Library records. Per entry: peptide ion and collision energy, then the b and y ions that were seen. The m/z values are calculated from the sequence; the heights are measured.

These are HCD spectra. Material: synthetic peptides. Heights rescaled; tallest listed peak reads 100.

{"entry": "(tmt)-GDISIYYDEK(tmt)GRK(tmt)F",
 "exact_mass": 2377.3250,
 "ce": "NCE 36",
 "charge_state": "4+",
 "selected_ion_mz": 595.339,
 "data": {"365.246": [29, "y5+++"], "368.737": [3, "y4++"], "402.219": [25, "b2+"], "408.261": [100, "y6+++"], "446.603": [4, "y7+++"], "500.957": [8, "y8+++"], "515.303": [20, "b3+"], "523.344": [8, "y2+"], "555.312": [16, "y9+++"], "593.006": [7, "y10+++"], "602.335": [64, "b4+"], "611.887": [16, "y6++"], "619.337": [5, "b12+++"], "622.017": [7, "y11+++"], "659.712": [24, "y12+++"], "669.401": [16, "y7++"], "698.054": [7, "y13+++"], "715.419": [38, "b5+"], "750.932": [30, "y8++"], "832.464": [39, "y9++"], "878.482": [13, "b6+"], "889.006": [8, "y10++"], "932.522": [11, "y11++"], "1156.572": [22, "b8+"], "1285.615": [3, "b9+"]}}

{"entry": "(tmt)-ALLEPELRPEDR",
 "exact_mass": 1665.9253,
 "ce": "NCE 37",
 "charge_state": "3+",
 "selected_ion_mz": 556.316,
 "data": {"175.119": [71, "y1+"], "258.624": [5, "y4++"], "290.146": [41, "y2+"], "301.207": [22, "b1+"], "336.675": [3, "y5++"], "393.217": [100, "y6++"], "414.291": [45, "b2+"], "419.188": [2, "y3+"], "506.265": [96, "y8++"], "516.241": [42, "y4+"], "527.375": [50, "b3+"], "570.786": [2, "y9++"], "576.353": [10, "b8++"], "624.879": [2, "b9++"], "627.328": [6, "y10++"], "656.418": [77, "b4+"], "683.870": [10, "y11++"], "689.401": [19, "b10++"], "746.914": [31, "b11++"], "753.471": [3, "b5+"], "785.426": [1, "y6+"], "882.513": [20, "b6+"], "1011.522": [2, "y8+"]}}

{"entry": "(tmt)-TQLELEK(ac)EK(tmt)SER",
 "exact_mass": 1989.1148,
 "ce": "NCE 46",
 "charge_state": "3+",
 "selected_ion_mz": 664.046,
 "data": {"175.119": [79, "y1+"], "304.162": [11, "y2+"], "331.218": [53, "b1+"], "374.729": [11, "y4++"], "391.194": [17, "y3+"], "439.251": [2, "y5++"], "459.276": [100, "b2+"], "524.303": [8, "y6++"], "572.361": [46, "b3+"], "645.367": [3, "y8++"], "701.403": [68, "b4+"], "748.451": [9, "y4+"], "814.487": [17, "b5+"], "830.459": [3, "y11++"], "877.494": [5, "y5+"], "943.530": [15, "b6+"], "1047.600": [6, "y6+"], "1113.635": [4, "b7+"], "1176.642": [6, "y7+"], "1289.726": [6, "y8+"], "1418.769": [4, "y9+"]}}

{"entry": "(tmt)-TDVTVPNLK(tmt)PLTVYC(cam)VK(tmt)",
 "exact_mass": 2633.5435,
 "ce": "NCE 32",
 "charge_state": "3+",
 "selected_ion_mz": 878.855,
 "data": {"331.218": [6, "b1+"], "376.276": [35, "y1+"], "446.245": [26, "b2+"], "475.344": [5, "y2+"], "545.313": [10, "b3+"], "604.849": [3, "y8++"], "635.375": [10, "y3+"], "646.361": [17, "b4+"], "713.937": [100, "b9++"], "745.429": [38, "b5+"], "762.464": [3, "b10++"], "783.478": [12, "y9++"], "798.438": [18, "y4+"], "819.006": [13, "b11++"], "840.020": [5, "y10++"], "897.042": [2, "y11++"], "897.507": [9, "y5+"], "919.064": [10, "b13++"], "945.568": [49, "y12++"], "956.525": [5, "b7+"], "995.102": [6, "y13++"], "998.554": [17, "y6+"], "1000.595": [6, "b14++"], "1045.626": [9, "y14++"], "1069.609": [5, "b8+"], "1080.611": [7, "b15++"], "1095.160": [13, "y15++"], "1111.638": [3, "y7+"], "1130.145": [5, "b16++"], "1152.674": [5, "y16++"], "1208.691": [51, "y8+"], "1426.867": [3, "b9+"], "1565.949": [2, "y9+"], "1890.129": [2, "y12+"]}}

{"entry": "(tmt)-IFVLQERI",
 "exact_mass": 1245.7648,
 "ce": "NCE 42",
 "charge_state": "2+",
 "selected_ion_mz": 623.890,
 "data": {"132.102": [6, "y1+"], "288.203": [29, "y2+"], "343.254": [67, "b1+"], "417.246": [7, "y3+"], "490.323": [82, "b2+"], "545.304": [14, "y4+"], "589.391": [100, "b3+"], "658.388": [11, "y5+"], "702.475": [44, "b4+"], "757.457": [10, "y6+"], "830.534": [12, "b5+"], "904.525": [39, "y7+"], "959.576": [12, "b6+"]}}